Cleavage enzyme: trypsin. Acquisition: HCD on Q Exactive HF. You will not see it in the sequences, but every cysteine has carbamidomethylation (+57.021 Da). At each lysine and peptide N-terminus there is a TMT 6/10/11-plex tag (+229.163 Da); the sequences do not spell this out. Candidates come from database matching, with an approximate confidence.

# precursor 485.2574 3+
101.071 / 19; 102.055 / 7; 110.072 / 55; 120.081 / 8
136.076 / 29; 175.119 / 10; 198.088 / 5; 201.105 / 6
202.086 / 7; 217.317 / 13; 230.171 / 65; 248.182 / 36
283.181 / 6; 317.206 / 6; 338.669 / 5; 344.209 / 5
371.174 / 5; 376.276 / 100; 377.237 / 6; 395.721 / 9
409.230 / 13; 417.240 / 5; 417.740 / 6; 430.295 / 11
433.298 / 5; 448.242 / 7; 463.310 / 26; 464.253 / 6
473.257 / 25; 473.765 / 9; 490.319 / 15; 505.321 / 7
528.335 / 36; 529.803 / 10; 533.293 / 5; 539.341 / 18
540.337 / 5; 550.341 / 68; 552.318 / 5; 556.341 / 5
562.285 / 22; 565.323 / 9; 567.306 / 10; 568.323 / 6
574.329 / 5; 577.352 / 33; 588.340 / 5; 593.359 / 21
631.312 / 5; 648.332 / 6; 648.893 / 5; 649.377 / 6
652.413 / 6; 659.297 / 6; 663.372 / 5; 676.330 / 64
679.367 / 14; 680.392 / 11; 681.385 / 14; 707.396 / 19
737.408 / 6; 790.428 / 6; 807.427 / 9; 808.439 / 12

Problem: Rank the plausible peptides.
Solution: SMNNPMSSK, firm

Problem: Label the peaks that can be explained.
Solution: 376.276 is y1, 463.310 is y2, 550.341 is y3, 681.385 is y4, 317.206 is b1, 448.242 is b2, 562.285 is b3, 676.330 is b4, 663.372 is y4-H2O, 659.297 is b4-NH3, 648.332 is a4, 230.171 is cleaved tag

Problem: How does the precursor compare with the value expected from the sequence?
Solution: The deviation from the calculated m/z of 485.2563 is +2.3 ppm.

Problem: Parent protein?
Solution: von Willebrand factor A domain-containing protein 5A (Vwa5al1, D4A1U8), residues 408 to 416.